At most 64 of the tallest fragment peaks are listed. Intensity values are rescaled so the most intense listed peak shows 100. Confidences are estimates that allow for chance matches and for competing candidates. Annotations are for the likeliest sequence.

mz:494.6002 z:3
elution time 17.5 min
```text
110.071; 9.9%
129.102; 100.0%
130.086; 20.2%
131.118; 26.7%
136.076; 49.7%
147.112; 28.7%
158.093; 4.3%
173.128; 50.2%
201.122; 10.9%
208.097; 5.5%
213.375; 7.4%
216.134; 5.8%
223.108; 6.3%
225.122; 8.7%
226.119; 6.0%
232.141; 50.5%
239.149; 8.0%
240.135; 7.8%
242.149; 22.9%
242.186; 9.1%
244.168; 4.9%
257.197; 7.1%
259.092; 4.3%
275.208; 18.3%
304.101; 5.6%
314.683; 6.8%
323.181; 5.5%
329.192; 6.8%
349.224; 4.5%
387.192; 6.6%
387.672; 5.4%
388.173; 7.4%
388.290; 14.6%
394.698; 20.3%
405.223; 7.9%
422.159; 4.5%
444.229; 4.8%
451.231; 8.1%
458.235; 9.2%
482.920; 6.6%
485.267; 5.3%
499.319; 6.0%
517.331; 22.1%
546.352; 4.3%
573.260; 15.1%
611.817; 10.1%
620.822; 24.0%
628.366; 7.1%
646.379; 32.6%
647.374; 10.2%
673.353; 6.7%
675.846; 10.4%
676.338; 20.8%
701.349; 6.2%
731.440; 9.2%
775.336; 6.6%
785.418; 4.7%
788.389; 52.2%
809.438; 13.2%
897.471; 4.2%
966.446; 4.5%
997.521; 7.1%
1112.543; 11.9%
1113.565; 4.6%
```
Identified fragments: 147.112 [y1 +K] | 275.208 [y2 +K] | 388.290 [y3 +I] | 517.331 [y4 +E] | 646.379 [y5 +E] | 809.438 [y6 +Y] | 405.223 [y6++] | 997.521 [y8 +TS] | 1112.543 [y9 +D] | 620.822 [y10++ +K] | 242.149 [b2 +LQ] | 485.267 [b4 +KD] | 673.353 [b6 +TS] | 129.102 [y1-H2O] | 130.086 [y1-NH3] | 257.197 [y2-H2O] | 499.319 [y4-H2O] | 628.366 [y5-H2O] | 314.683 [y5-H2O++] | 611.817 [y10-H2O++] | 675.846 [y11-H2O++] | 676.338 [y11-NH3++] | 225.122 [b2-NH3] | 136.076 [imm. Y]
Proposed sequence: LQKDTSYEEIKK
Reliability: 99%
Other contenders: none
Calculated mass: 1480.7773 Da
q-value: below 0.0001

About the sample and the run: Species: Maribacter sp. MAR_2009_72. Experimental condition: strain: MAR_2009_72 (DSM 29384); material: cells; medium: HaHa_100V with 0.3 g/L casamino acids; treatment: galactose; dose: 2 g/L; time: harvest at OD600 0.25. Proteins were digested with trypsin. Which instrument and fragmentation? Q Exactive HF and HCD.